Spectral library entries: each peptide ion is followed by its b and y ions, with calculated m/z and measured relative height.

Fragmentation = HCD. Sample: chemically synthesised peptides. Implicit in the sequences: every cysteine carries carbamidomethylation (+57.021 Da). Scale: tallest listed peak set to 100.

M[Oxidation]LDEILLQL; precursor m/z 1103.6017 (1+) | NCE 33
260.160|5.1 y2
261.127|58.9 b2
376.154|39.6 b3
505.196|100.0 b4
618.280|52.3 b5
731.364|18.3 b6
844.448|3.1 b7

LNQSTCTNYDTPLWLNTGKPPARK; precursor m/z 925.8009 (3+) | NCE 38
147.113|5.1 y1
228.134|33.3 b2
356.193|8.4 b3
471.304|9.0 y4
568.357|100.0 y5
696.452|7.7 y6
739.436|8.5 y13²⁺
753.473|24.5 y7
854.521|14.3 y8
968.564|36.2 y9
1081.648|38.7 y10
1267.727|22.1 y11
1380.811|9.4 y12
1477.864|24.8 y13
1578.911|6.2 y14

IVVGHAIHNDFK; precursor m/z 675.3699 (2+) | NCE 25
147.113|42.3 y1
213.160|34.9 b2
294.181|67.7 y2
312.228|4.4 b3
369.250|4.2 b4
409.208|5.6 y3
491.249|13.3 y8²⁺
506.309|12.6 b5
519.759|24.2 y9²⁺
523.251|13.4 y4
528.783|17.4 b10²⁺
569.294|100.0 y10²⁺
577.346|16.4 b6
602.317|15.0 b11²⁺
618.828|20.0 y11²⁺
660.310|21.6 y5
690.430|15.2 b7
773.394|12.6 y6
827.489|8.8 b8
844.431|23.7 y7
941.532|2.2 b9
981.490|9.9 y8
1038.512|18.5 y9
1056.558|36.1 b10
1137.580|18.9 y10
1203.627|5.3 b11
1236.648|1.5 y11